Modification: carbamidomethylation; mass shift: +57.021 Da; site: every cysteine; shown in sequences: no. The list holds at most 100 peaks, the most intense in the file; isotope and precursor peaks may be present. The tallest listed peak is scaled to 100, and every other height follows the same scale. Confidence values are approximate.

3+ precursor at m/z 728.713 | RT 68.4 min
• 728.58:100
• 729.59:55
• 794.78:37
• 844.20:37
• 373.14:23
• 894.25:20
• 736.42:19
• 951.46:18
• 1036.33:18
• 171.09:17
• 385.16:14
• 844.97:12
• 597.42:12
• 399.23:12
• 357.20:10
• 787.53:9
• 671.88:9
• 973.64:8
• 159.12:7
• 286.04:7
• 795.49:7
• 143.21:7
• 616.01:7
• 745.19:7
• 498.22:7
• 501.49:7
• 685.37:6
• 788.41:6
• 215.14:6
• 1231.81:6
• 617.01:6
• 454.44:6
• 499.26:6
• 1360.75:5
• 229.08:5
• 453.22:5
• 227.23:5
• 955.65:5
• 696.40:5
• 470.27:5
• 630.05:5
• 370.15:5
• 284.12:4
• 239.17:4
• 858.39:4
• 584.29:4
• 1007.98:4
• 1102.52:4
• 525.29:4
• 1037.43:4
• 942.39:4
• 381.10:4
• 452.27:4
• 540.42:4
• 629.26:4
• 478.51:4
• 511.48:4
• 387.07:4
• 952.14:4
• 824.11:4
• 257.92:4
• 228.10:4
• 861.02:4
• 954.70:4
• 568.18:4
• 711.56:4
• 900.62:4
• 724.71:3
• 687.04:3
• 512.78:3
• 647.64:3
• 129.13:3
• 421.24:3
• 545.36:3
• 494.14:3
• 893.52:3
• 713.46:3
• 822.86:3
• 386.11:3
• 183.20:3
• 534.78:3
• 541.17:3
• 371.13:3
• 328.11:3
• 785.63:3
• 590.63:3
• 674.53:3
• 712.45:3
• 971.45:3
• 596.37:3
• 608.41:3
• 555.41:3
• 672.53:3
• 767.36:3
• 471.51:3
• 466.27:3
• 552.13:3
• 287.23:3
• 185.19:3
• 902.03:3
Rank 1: LGLDVVVQEEEWGTGAKPEK (high, 99%)
Monoisotopic mass: 2183.1110 Da | Explained intensity: 35% | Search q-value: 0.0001 | Neutral mass: 2183.117 Da | Order taken from the database: G13-T14, G15-A16, P18-K20
Identified fragments:
129.13 → y1-H2O
143.21 → a2
159.12 → W immonium
171.09 → b2
284.12 → b3
373.14 → y3
399.23 → b4
454.44 → y12+++
498.22 → b5
501.49 → y4
552.13 → y10++
555.41 → y5-NH3
596.37 → y16+++
597.42 → b6
629.26 → y6
696.40 → b7
745.19 → y13++
787.53 → y8
794.78 → y14++
844.20 → y15++
893.52 → y16++
951.46 → y17++
973.64 → y9
1007.98 → y18++
1036.33 → y19++
1102.52 → y10
1360.75 → y12

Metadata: The sample was sourced from Methylorubrum extorquens PA1. Sample details: strain: PA1; material: bacterial cells. The enzyme used for digestion was trypsin. The instrument in this experiment was Orbitrap Fusion; ions were fragmented by HCD. Expect fragment mass errors of up to 0.5 m/z.